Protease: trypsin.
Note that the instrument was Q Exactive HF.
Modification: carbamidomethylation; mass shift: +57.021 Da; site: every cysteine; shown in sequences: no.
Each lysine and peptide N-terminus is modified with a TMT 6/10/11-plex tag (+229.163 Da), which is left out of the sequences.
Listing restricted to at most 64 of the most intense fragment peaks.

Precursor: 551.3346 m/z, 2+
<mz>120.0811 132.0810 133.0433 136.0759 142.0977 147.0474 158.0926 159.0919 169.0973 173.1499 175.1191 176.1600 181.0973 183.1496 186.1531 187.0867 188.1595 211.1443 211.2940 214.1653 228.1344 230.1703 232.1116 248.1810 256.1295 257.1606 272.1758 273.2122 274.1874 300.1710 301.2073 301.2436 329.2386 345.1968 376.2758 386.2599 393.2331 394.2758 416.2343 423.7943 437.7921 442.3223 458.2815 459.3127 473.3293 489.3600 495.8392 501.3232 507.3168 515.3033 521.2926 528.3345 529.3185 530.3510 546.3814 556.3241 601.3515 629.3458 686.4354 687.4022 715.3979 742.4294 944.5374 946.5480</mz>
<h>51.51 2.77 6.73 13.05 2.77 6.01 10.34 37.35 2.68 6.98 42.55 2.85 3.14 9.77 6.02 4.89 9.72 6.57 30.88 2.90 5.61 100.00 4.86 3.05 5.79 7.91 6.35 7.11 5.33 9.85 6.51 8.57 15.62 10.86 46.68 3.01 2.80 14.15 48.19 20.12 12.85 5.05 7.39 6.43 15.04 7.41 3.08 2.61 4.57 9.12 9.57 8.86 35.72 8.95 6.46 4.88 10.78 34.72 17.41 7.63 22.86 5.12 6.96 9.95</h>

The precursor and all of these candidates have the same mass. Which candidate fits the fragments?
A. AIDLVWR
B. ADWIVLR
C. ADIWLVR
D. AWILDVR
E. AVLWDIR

Answer: C
Match counts for b and y ions: 3 for A, 5 for B, 7 for C, 3 for D and 2 for E.

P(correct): 99%
Fragment ions: y1 (175.1191); y2 (274.1874); y5 (686.4354); b1 (301.2073); b2 (416.2343); b3 (529.3185); b4 (715.3979); y1-NH3 (158.0926); y2-NH3 (257.1606); y4-NH3 (556.3241); a1 (273.2122); a3 (501.3232); a4 (687.4022); W immonium (159.0919); intact tag (230.1703)